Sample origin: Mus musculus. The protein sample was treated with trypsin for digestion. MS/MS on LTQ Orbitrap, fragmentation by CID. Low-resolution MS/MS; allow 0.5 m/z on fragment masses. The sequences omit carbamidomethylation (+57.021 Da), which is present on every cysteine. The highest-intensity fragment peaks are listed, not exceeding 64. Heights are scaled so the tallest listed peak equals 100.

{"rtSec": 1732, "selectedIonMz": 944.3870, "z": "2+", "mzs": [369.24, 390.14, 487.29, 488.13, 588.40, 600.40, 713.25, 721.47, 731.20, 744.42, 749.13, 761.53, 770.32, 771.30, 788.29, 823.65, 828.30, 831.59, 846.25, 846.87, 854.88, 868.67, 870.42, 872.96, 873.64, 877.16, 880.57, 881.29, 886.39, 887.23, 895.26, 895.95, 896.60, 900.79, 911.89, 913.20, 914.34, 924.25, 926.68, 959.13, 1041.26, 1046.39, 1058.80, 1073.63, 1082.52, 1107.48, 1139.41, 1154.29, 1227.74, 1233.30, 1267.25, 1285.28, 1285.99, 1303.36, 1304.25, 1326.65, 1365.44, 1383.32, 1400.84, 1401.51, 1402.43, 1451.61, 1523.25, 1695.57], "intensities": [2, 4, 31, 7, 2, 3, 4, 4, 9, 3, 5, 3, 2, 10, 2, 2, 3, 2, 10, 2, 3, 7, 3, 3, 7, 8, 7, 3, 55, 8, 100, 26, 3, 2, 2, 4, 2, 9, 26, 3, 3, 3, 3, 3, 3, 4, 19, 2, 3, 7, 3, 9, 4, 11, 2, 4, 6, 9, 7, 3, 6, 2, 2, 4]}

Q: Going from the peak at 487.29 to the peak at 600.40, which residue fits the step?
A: The spacing of 113.11 matches leucine or isoleucine (L/I), whose residue mass is 113.08.

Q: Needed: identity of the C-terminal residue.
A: Arginine [R].

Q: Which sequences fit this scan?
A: {"GGGSCSGSVGGGGS(+79.97)GSLPSQR": "90%", "GGGSCSGSVGGGGSGS(+79.97)LPSQR": "10%"}
Localization is not certain.

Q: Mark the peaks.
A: y3 (390.14), y4 (487.29), y5 (600.40), y7 (744.42), y11 (1082.52), y12 (1139.41), b9 (749.13), b17 (1401.51), y9-H3PO4 (870.42), y12-H3PO4 (1041.26), y14-H3PO4 (1227.74), y15-NH3 (1365.44), y16-H2O (1451.61), b9-H2O (731.20), b10-H2O (788.29), b11-NH3 (846.25), b14-H3PO4 (1046.39), b17-H3PO4 (1303.36), b17-H2O (1383.32), b20-H2O (1695.57), p-H3PO4^2 (895.26), b17-H3PO4+i (1304.25)

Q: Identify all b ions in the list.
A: b9 and b17.